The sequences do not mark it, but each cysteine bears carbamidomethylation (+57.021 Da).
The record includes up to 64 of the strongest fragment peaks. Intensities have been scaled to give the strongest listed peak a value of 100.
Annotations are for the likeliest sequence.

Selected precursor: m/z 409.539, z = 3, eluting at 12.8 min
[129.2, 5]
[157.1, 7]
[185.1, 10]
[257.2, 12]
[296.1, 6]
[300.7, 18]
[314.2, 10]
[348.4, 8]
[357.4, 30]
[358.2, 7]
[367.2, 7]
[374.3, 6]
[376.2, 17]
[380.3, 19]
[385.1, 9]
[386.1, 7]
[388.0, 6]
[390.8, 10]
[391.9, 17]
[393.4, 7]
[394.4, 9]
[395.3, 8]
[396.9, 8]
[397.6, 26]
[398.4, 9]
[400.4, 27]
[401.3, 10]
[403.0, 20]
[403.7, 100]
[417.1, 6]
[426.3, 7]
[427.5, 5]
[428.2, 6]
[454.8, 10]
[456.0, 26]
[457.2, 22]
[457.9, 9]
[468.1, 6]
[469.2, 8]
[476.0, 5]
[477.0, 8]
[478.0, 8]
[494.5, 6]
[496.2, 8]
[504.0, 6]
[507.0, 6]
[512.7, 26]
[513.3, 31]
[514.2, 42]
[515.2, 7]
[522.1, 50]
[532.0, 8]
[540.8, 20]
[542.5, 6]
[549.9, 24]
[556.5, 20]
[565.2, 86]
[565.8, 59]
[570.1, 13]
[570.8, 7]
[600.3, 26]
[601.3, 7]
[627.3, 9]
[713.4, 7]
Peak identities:
- y3 +TQK, 376.2
- y4 +H, 513.3
- y5 +S, 600.3
- y5++, 300.7
- y6 +I, 713.4
- y6++, 357.4
- y9++ +EAE, 522.1
- y10++ +S, 565.2
- b2 +PS, 185.1
- b4 +EA, 385.1
- b5 +E, 514.2
- b6 +I, 627.3
- b8++ +SH, 426.3
- b10++ +TQ, 540.8
- b3-H2O, 296.1
- b4-H2O, 367.2
- a2, 157.1
- y4++ or y2-H2O, 257.2
- b3 or b6++, 314.2
- y4-NH3 or b5-H2O, 496.2
- precursor-H2O+++, 403.7
- b5 iso1, 515.2
- y5 iso1, 601.3
Ranking:
1. PSEAEISHTQK, 99%
Formula: C51H83N15O20
Theoretical neutral mass: 1225.5939 Da
Share of listed intensity explained: 51%
Observed mass: 1225.595 Da
Residues whose order the peaks leave open: E3-A4, T9-Q10

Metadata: Sample conditions: run type: standard; material: synthetic tryptic peptide pool. Spectra were acquired by CID fragmentation; the instrument was Orbitrap Fusion ETD. MS2 resolution: low (0.5 m/z tolerance). Origin: chemical peptide synthesis.